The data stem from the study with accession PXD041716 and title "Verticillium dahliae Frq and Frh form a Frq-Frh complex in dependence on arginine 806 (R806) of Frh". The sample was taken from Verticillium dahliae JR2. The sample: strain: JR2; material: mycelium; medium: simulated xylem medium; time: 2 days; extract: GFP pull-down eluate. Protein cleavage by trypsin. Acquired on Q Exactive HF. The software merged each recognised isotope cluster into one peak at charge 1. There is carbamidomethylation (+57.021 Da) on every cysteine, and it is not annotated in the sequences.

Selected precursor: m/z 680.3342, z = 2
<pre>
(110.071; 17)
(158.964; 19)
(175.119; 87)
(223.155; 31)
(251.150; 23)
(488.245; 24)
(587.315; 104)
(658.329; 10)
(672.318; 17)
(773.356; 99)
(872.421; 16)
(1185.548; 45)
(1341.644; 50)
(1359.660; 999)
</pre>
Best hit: HIQKEDVPSER with a sodium ion in place of a proton (+21.982 Da) (unlocalised)
How sure: good, 90%
Precursor neutral mass: 1358.654 Da
Annotated peaks: y1 175.119; y4 488.245; y5 587.315; b2 251.150; b5 658.329; b6 773.356; b7 872.421; b10 1185.548; a2 223.155; prec 1359.660; immonium H 110.071